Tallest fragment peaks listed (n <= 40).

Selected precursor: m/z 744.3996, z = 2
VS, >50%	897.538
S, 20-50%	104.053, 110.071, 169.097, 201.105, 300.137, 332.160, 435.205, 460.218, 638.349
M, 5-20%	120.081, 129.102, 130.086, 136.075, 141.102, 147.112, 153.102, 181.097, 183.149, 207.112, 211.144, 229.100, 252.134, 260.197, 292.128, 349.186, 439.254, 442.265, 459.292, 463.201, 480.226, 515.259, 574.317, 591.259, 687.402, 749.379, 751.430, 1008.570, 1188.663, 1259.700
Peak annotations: 147.112 y1, 260.197 y2, 459.292 y4, 574.317 y5, 687.402 y6, 897.538 y8, 1188.663 y10, 1259.700 y11, 229.100 b2, 300.137 b3, 463.201 b4, 591.259 b5, 129.102 y1-H2O, 130.086 y1-NH3, 442.265 y4-NH3, 1008.570 y9-NH3, 201.105 a2, 435.205 a4, 141.102 int(PA-CO), 169.097 int(PA), 183.149 int(PL-CO), 211.144 int(PL), 292.128 int(YQ), 332.160 int(PAY), 439.254 int(PLLD), 460.218 int(PAYQ), 638.349 int(PLLDQA), 104.053 immonium M, 136.075 immonium Y
Match: MPAYQPLLDQAIK (confidence 99%)
Modified residues: none | Error: -0.5 ppm | Share of listed intensity explained: 82% | Bond coverage: 9 of 12 | Protein match: Transaldolase (TALDO1, A0A671TRA6) | Protein's organism: Sparus aurata | Order taken from the database: M1-P2, P6-L7, Q10-A11

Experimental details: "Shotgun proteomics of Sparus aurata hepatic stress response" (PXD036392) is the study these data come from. The sample originates from Sparus aurata. Conditions of this sample: material: liver; trial: overcrowding; time: 54 days. The peptides result from digestion with trypsin. The instrument in this experiment was Q Exactive.